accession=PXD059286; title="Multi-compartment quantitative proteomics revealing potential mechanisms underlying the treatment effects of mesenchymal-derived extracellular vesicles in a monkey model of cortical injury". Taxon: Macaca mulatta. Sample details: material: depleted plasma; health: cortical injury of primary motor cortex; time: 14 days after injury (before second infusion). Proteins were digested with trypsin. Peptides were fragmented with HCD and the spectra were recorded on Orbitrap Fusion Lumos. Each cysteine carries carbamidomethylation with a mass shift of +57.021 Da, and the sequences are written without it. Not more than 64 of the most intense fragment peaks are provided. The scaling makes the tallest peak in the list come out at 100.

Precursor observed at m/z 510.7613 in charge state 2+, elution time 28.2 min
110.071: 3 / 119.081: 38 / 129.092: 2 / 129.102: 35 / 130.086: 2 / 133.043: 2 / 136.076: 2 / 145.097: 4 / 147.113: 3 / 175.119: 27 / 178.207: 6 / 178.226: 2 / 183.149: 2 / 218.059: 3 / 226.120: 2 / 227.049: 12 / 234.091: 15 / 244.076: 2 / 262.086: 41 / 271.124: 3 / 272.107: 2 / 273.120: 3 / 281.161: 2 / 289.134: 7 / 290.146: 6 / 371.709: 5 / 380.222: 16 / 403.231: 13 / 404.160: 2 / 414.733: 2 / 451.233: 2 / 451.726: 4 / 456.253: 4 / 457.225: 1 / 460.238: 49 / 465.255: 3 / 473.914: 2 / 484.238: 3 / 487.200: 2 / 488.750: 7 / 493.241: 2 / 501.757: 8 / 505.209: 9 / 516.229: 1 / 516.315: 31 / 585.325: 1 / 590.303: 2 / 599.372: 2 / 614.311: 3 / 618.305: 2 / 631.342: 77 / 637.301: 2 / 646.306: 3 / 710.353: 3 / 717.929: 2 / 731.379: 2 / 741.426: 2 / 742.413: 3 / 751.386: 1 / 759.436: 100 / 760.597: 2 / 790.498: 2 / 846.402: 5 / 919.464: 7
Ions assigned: 133.043 [imm. C(cam)], 175.119 [y1], 234.091 [a2], 244.076 [b2-H2O], 262.086 [b2], 273.120 [y2-NH3], 289.134 [CK internal], 290.146 [y2], 371.709 [y6-NH3++], 380.222 [y6++], 403.231 [y3], 404.160 [CKD internal], 451.233 [y7-H2O++], 451.726 [y7-NH3++], 460.238 [y7++], 487.200 [b4-H2O], 501.757 [prec-H2O++], 505.209 [b4], 516.315 [y4], 614.311 [y5-NH3], 631.342 [y5], 731.379 [b6], 741.426 [y6-H2O], 742.413 [y6-NH3], 759.436 [y6], 846.402 [b7], 919.464 [y7]
Peptide call: TCKDLLDR
Confidence: 99%
Modifications: only the fixed ones
Calculated mass: 1019.5070 Da
Precursor mass error: +1.0 ppm
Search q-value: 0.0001
Observed mass: 1019.508 Da
Order not shown by the fragments: none